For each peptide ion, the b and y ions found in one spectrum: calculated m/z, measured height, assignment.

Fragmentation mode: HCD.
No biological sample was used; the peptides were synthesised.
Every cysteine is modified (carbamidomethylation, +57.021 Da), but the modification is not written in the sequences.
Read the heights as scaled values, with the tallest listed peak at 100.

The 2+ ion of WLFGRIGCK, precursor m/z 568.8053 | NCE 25
147.113; 4.8 y1
300.171; 39.0 b2
307.143; 2.6 y2
364.165; 3.6 y3
419.224; 25.2 y7²⁺
447.239; 3.7 b3
475.766; 14.0 y8²⁺
477.249; 2.4 y4
495.753; 1.0 b8²⁺
633.350; 1.5 y5
660.362; 2.2 b5
690.372; 20.0 y6
773.446; 2.4 b6
830.467; 2.6 b7
837.440; 100.0 y7
950.524; 14.3 y8
990.498; 4.2 b8

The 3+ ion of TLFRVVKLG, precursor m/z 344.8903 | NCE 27
189.123; 22.6 y2
215.139; 5.6 b2
259.658; 0.3 b4²⁺
317.218; 5.2 y3
336.232; 2.8 y6²⁺
409.766; 100.0 y7²⁺
416.287; 1.1 y4
466.308; 41.4 y8²⁺
515.355; 1.2 y5
518.309; 0.2 b4
671.456; 1.0 y6
716.445; 0.3 b6
818.525; 1.0 y7

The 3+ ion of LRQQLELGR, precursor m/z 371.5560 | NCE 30
173.116; 3.9 y3²⁺
175.119; 32.8 y1
199.629; 3.0 b3²⁺
232.140; 40.1 y2
263.658; 13.0 b4²⁺
270.192; 9.4 b2
320.200; 3.7 b5²⁺
345.224; 86.8 y3
398.251; 14.7 b3
474.267; 100.0 y4
526.310; 68.7 b4
587.351; 18.0 y5
639.394; 16.1 b5
768.436; 6.3 b6

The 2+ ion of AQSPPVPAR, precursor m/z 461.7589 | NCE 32
175.119; 4.9 y1
200.103; 49.0 b2
221.642; 0.2 y4²⁺
246.156; 0.6 y2
270.169; 12.4 y5²⁺
287.135; 14.3 b3
318.695; 85.4 y6²⁺
343.209; 22.4 y3
362.211; 2.6 y7²⁺
442.277; 9.7 y4
539.330; 76.2 y5
580.309; 0.5 b6
636.383; 71.8 y6
723.415; 100.0 y7

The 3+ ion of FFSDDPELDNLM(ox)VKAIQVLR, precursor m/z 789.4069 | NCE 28
175.119; 4.1 y1
288.203; 2.0 y2
295.144; 37.8 b2
382.176; 8.1 b3
414.277; 1.3 y7²⁺
497.203; 4.6 b4
515.330; 4.3 y4
612.230; 12.8 b5
628.414; 1.9 y5
650.892; 5.1 y11²⁺
699.451; 5.3 y6
708.406; 12.0 y12²⁺
764.948; 9.7 y13²⁺
827.546; 3.5 y7
829.469; 6.9 y14²⁺
877.995; 100.0 y15²⁺
935.509; 20.5 y16²⁺
993.022; 18.4 y17²⁺
1036.538; 83.3 y18²⁺
1073.650; 2.3 y9
1110.073; 5.4 y19²⁺
1415.804; 2.0 y12

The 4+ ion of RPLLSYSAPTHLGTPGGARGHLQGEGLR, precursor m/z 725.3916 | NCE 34
175.119; 13.7 y1
345.224; 10.0 y3
409.232; 3.6 b7²⁺
444.751; 1.3 b8²⁺
468.920; 1.4 y14³⁺
480.329; 3.2 b4
493.277; 1.5 b9²⁺
531.289; 3.8 y5
531.291; 3.8 b15³⁺
543.801; 1.1 b10²⁺
561.810; 1.0 y10²⁺
567.361; 4.1 b5
604.991; 11.7 y18³⁺
612.330; 18.9 b11²⁺
638.673; 1.1 y19³⁺
654.350; 3.5 y13²⁺
659.347; 3.8 y6
668.872; 5.5 b12²⁺
671.024; 3.9 y20³⁺
697.383; 7.1 b13²⁺
702.876; 46.8 y14²⁺
730.425; 5.6 b6
747.907; 3.3 b14²⁺
753.400; 10.4 y15²⁺
772.431; 3.5 y7
781.911; 100.0 y16²⁺
817.457; 10.3 b7
838.453; 56.8 y17²⁺
888.494; 30.6 b8
906.982; 10.2 y18²⁺
909.490; 2.1 y8
957.506; 7.9 y19²⁺
966.512; 5.9 y9
1006.033; 6.1 y20²⁺
1041.551; 2.5 y21²⁺
1086.594; 27.5 b10

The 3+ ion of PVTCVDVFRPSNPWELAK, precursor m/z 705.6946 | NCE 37
147.113; 68.6 y1
197.128; 100.0 b2
218.150; 78.4 y2
298.176; 29.6 b3
331.234; 51.9 y3
458.207; 11.0 b4
460.277; 20.2 y4
521.272; 2.3 y9²⁺
629.816; 4.3 b11²⁺
646.356; 6.0 y5
672.302; 6.7 b6
672.857; 6.2 y11²⁺
686.838; 25.6 b12²⁺
722.391; 14.1 y12²⁺
735.364; 6.4 b13²⁺
743.409; 17.9 y6
771.371; 6.0 b7
779.904; 16.5 y13²⁺
829.438; 9.3 y14²⁺
857.452; 5.5 y7
892.925; 3.1 b15²⁺
909.454; 7.6 y15²⁺
959.978; 25.4 y16²⁺
1009.512; 8.0 y17²⁺
1041.536; 12.6 y9
1344.706; 7.7 y11

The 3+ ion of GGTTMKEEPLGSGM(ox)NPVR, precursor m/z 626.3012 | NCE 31
115.050; 1.9 b2
175.119; 16.6 y1
216.098; 6.3 b3
274.187; 1.9 y2
316.663; 3.7 y5²⁺
345.174; 3.5 y6²⁺
371.240; 24.3 y3
388.690; 4.9 y7²⁺
417.200; 4.8 y8²⁺
466.213; 22.2 b9²⁺
473.742; 2.2 y9²⁺
485.283; 19.8 y4
522.269; 13.9 y10²⁺
576.281; 3.8 b6
632.318; 8.4 y5
689.340; 23.8 y6
705.324; 7.3 b7
715.359; 7.2 y13²⁺
776.372; 23.1 y7
780.879; 4.2 y14²⁺
831.403; 5.7 y15²⁺
833.393; 100.0 y8
834.366; 84.2 b8
931.419; 5.9 b9
946.477; 13.8 y9
1043.530; 5.6 y10
1044.503; 11.0 b10
1101.525; 2.5 b11
1301.615; 2.8 y12

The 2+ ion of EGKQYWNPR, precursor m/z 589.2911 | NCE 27
175.119; 8.1 y1
272.172; 41.7 y2
315.166; 10.7 b3
386.215; 35.0 y3
432.212; 1.5 y6²⁺
443.225; 20.5 b4
496.259; 46.5 y7²⁺
524.770; 36.2 y8²⁺
572.294; 64.7 y4
606.288; 10.1 b5
735.357; 100.0 y5
792.367; 6.5 b6
863.416; 83.9 y6
906.410; 6.8 b7

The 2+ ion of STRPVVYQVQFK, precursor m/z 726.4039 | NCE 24
147.113; 74.6 y1
189.087; 16.4 b2
294.181; 100.0 y2
345.188; 55.9 b3
422.240; 42.2 y3
466.253; 48.5 b8²⁺
515.788; 38.7 b9²⁺
521.308; 18.7 y4
579.817; 31.6 b10²⁺
640.378; 24.5 b6
653.351; 47.7 b11²⁺
803.441; 22.4 b7
812.430; 20.3 y6
931.500; 59.9 b8
1030.568; 59.5 b9
1107.620; 47.2 y9
1158.627; 73.5 b10
1305.695; 25.2 b11

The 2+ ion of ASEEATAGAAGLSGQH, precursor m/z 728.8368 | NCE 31
156.077; 22.5 y1
159.076; 10.0 b2
288.119; 10.7 b3
341.157; 23.4 y3
417.162; 29.4 b4
428.189; 39.6 y4
488.199; 14.3 b5
541.273; 8.1 y5
589.246; 8.6 b6
598.294; 48.1 y6
660.284; 5.0 b7
669.331; 46.1 y7
717.305; 4.4 b8
740.369; 22.1 y8
788.342; 4.5 b9
797.390; 100.0 y9
859.379; 1.7 b10
868.427; 53.3 y10
969.475; 48.0 y11
1040.512; 23.3 y12
1169.555; 7.7 y13
1298.597; 0.9 y14

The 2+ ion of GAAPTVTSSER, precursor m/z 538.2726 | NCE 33
129.066; 13.5 b2
175.119; 3.1 y1
200.103; 9.3 b3
290.140; 0.3 y5²⁺
297.156; 1.0 b4
304.162; 0.6 y2
339.674; 0.5 y6²⁺
390.198; 0.4 y7²⁺
391.194; 2.7 y3
398.203; 1.1 b5
438.725; 100.0 y8²⁺
474.243; 8.1 y9²⁺
478.226; 10.7 y4
497.272; 0.9 b6
579.273; 37.7 y5
678.342; 28.3 y6
779.389; 28.5 y7
876.442; 41.3 y8
947.479; 2.4 y9

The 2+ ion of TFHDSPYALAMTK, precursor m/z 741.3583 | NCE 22
147.113; 1.0 y1
248.160; 4.6 y2
249.123; 1.1 b2
379.201; 3.3 y3
386.182; 12.9 b3
450.238; 5.3 y4
501.209; 9.5 b4
552.261; 2.8 b10²⁺
588.241; 7.0 b5
617.300; 100.0 y11²⁺
668.306; 1.7 b12²⁺
690.834; 5.9 y12²⁺
894.475; 11.4 y8
981.507; 11.8 y9
1032.479; 3.3 b9
1096.534; 18.7 y10
1103.516; 4.1 b10
1233.593; 6.1 y11
1234.556; 4.4 b11